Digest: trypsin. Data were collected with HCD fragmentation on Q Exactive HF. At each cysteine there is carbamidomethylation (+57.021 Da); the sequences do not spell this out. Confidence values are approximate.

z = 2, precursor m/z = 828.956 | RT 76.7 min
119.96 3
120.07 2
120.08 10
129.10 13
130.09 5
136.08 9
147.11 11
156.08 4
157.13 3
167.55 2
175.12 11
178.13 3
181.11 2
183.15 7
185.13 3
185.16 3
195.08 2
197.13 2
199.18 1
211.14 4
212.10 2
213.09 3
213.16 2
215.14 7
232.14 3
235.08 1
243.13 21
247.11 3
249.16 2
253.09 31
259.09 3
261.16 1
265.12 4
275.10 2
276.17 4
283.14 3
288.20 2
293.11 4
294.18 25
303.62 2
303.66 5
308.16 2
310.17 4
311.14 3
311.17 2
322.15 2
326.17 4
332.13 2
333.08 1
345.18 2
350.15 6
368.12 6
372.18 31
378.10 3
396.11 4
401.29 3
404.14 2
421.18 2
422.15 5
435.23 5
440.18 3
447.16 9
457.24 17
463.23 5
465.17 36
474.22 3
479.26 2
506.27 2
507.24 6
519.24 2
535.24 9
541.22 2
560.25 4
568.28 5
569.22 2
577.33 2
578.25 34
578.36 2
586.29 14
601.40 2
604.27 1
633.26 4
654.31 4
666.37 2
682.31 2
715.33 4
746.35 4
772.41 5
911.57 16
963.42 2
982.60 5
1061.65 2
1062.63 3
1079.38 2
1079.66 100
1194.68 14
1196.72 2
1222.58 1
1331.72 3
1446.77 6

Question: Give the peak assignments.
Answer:
y1: 175.12
y2: 288.20
y3: 401.29
y5: 601.40
y8: 911.57
y9: 982.60
y10: 1079.66
y11: 1194.68
y12^2: 666.37
y13: 1446.77
y14^2: 772.41
b2: 211.14
b3: 326.17
b4: 463.23
b5: 578.25
b7: 746.35
y10-H2O: 1061.65
y10-NH3: 1062.63
b3-H2O: 308.16
b5-H2O: 560.25
a2: 183.15
a4: 435.23
internal-DHD: 368.12
internal-HDPA: 421.18
internal-PDHD: 465.17
internal-PAPNV: 479.26
internal-PDHDPA: 633.26

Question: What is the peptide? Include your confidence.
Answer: IPDHDPAPNVTVLLR (99%)